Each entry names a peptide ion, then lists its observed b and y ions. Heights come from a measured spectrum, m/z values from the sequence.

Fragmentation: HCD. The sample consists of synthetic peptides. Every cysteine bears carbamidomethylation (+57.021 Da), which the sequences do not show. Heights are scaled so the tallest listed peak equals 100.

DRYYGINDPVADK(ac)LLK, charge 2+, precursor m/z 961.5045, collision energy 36
m/z 997.437 (100) "b8"; m/z 1379.623 (36) "b12"
m/z 147.113 (17) "y1"; m/z 882.410 (17) "b7"
m/z 260.197 (15) "y2"; m/z 1264.596 (11) "b11"
m/z 543.386 (10) "y4"; m/z 925.572 (10) "y8"
m/z 1193.559 (9) "b10"; m/z 1549.728 (9) "b13"
m/z 768.367 (8) "b6"; m/z 373.281 (7) "y3"
m/z 729.451 (5) "y6"; m/z 272.135 (4) "b2"
m/z 547.749 (4) "b9^2"; m/z 1662.812 (4) "b14"
m/z 598.262 (3) "b4"; m/z 655.283 (3) "b5"
m/z 658.413 (3) "y5"; m/z 435.199 (2) "b3"
m/z 499.222 (2) "b8^2"; m/z 775.368 (1) "b13^2"
m/z 903.991 (1) "y15^2"; m/z 1040.599 (1) "y9"
m/z 1094.490 (1) "b9"; m/z 1154.642 (1) "y10"

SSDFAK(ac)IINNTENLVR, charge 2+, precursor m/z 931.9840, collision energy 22
m/z 1072.575 (100) "y9"; m/z 959.490 (85) "y8"
m/z 791.393 (63) "b7"; m/z 1185.659 (59) "y10"
m/z 678.309 (54) "b6"; m/z 175.119 (35) "y1"
m/z 904.477 (31) "b8"; m/z 845.448 (29) "y7"
m/z 508.204 (22) "b5"; m/z 1355.764 (22) "y11"
m/z 274.187 (20) "y2"; m/z 731.405 (17) "y6"
m/z 501.314 (14) "y4"; m/z 387.271 (11) "y3"
m/z 630.357 (10) "y5"; m/z 1018.520 (8) "b9"
m/z 1426.801 (8) "y12"; m/z 290.098 (7) "b3"
m/z 437.167 (7) "b4"; m/z 787.438 (5) "y13^2"
m/z 1132.563 (5) "b10"; m/z 1688.849 (5) "b15"
m/z 713.904 (4) "y12^2"; m/z 1362.654 (4) "b12"
m/z 1589.781 (4) "b14"; m/z 1233.611 (3) "b11"
m/z 844.952 (2) "y14^2"; m/z 1476.697 (2) "b13"

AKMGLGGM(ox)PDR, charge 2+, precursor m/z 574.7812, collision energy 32
m/z 949.423 (100) "y9"; m/z 818.383 (74) "y8"
m/z 200.139 (73) "b2"; m/z 648.277 (59) "y6"
m/z 331.180 (31) "b3"; m/z 539.263 (26) "y10^2"
m/z 175.119 (24) "y1"; m/z 761.361 (18) "y7"
m/z 501.285 (12) "b5"; m/z 387.199 (11) "y3"
m/z 591.255 (10) "y5"; m/z 388.201 (6) "b4"
m/z 762.364 (6) "b8"; m/z 475.215 (5) "y9^2"
m/z 974.443 (4) "b10"; m/z 381.184 (3) "y7^2"
m/z 558.307 (2) "b6"

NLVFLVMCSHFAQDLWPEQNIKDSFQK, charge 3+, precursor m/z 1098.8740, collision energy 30
m/z 1333.675 (100) "y11"; m/z 327.203 (89) "b3"
m/z 228.134 (82) "b2"; m/z 667.341 (71) "y11^2"
m/z 474.271 (28) "b4"; m/z 1484.710 (25) "y24^2"
m/z 509.272 (20) "y4"; m/z 752.394 (20) "y6"
m/z 760.381 (19) "y12^2"; m/z 587.355 (17) "b5"
m/z 1305.099 (17) "y21^2"; m/z 624.299 (15) "y5"
m/z 686.424 (14) "b6"; m/z 1107.579 (13) "y9"
m/z 831.892 (12) "b14^2"; m/z 1239.579 (11) "y20^2"
m/z 979.521 (10) "y8"; m/z 1519.754 (9) "y12"
m/z 147.113 (8) "y1"; m/z 1534.244 (8) "y25^2"
m/z 1236.622 (7) "y10"; m/z 1411.175 (7) "y23^2"
m/z 554.293 (4) "y9^2"; m/z 865.478 (4) "y7"
m/z 1047.518 (4) "y17^2"; m/z 1159.564 (4) "y19^2"
m/z 1201.586 (4) "b10"; m/z 1348.654 (4) "b11"
m/z 1419.691 (4) "b12"; m/z 275.171 (3) "y2"
m/z 422.240 (3) "y3"; m/z 938.465 (3) "y15^2"
m/z 981.474 (3) "b16^2"; m/z 1116.048 (3) "y18^2"
m/z 816.923 (2) "y13^2"

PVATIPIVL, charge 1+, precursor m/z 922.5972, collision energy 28
m/z 441.307 (100) "y4"; m/z 369.213 (84) "b4"
m/z 482.297 (65) "b5"; m/z 268.166 (48) "b3"
m/z 791.503 (14) "b8"; m/z 579.350 (13) "b6"
m/z 197.128 (11) "b2"; m/z 231.170 (9) "y2"
m/z 554.391 (9) "y5"; m/z 692.434 (9) "b7"

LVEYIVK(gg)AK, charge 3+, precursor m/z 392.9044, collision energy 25
m/z 460.288 (100) "y3"; m/z 559.356 (77) "y4"
m/z 342.202 (36) "b3"; m/z 505.266 (36) "b4"
m/z 213.160 (28) "b2"; m/z 218.150 (24) "y2"
m/z 672.440 (20) "y5"; m/z 835.504 (13) "y6"
m/z 618.350 (12) "b5"; m/z 280.182 (7) "y4^2"
m/z 147.113 (6) "y1"; m/z 964.546 (3) "y7"
m/z 230.648 (2) "y3^2"; m/z 336.724 (2) "y5^2"
m/z 418.255 (2) "y6^2"

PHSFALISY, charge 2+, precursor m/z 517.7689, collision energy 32
m/z 182.081 (100) "y1"; m/z 269.113 (93) "y2"
m/z 653.341 (92) "b6"; m/z 540.257 (38) "b5"
m/z 235.119 (25) "b2"; m/z 766.425 (21) "b7"
m/z 322.151 (19) "b3"; m/z 469.219 (8) "b4"